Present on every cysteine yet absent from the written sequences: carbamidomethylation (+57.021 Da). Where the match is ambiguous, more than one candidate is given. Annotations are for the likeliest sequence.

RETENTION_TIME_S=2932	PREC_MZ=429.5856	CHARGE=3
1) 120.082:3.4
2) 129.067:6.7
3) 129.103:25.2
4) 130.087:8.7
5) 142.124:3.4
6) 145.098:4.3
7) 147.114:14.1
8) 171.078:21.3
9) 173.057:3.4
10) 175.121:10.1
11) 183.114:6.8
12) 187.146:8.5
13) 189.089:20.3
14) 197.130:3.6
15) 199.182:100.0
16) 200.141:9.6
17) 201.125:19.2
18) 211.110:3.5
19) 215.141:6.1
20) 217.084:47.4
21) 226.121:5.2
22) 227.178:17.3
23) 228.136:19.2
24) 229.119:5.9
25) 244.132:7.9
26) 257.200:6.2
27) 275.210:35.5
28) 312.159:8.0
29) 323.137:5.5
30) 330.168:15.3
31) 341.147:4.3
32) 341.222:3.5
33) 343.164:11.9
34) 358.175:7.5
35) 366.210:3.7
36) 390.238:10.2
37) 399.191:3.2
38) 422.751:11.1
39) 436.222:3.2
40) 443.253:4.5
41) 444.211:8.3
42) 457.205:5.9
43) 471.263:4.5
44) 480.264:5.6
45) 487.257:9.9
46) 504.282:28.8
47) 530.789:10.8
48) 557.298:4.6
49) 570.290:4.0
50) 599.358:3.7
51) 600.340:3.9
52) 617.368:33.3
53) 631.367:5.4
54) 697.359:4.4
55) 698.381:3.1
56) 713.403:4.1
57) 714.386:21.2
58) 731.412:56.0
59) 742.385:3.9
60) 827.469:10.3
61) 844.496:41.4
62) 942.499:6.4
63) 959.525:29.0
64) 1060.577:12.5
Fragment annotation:
y1	147.114
y2	275.210
y3	390.238
y4	504.282
y5	617.368
y6	731.412
y6(2+)	366.210
y7	844.496
y7(2+)	422.751
y8	959.525
y8(2+)	480.264
y9	1060.577
y9(2+)	530.789
b2	227.178
b4	443.253
y1-H2O	129.103
y1-NH3	130.087
y2-H2O	257.200
y4-NH3	487.257
y4-NH3(2+)	244.132
y5-H2O	599.358
y5-NH3	600.340
y6-H2O	713.403
y6-NH3	714.386
y7-NH3	827.469
y8-NH3	942.499
y8-H2O(2+)	471.263
a2	199.182
internal IT-CO	187.146
internal TD-CO	189.089
internal IT-H2O	197.130
internal LN-CO	200.141
internal DL-CO	201.125
internal IT	215.141
internal TD	217.084
internal LN	228.136
internal DL	229.119
internal ITD-H2O	312.159
internal ITD	330.168
internal LNL	341.222
internal DLN	343.164
internal NDK	358.175
internal TDLN	444.211
internal NLND	457.205
ID: LITDLNLNDKK - 0.99
Elemental formula: C56H99N15O19 | Calculated monoisotopic mass: 1285.7242 Da | Error: +8.4 ppm | Share of listed intensity explained: 87% | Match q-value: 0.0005 | Residues whose order the peaks leave open: none

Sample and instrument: The protein sample was treated with trypsin for digestion. Acquisition details: instrument Orbitrap Fusion Lumos, fragmentation HCD.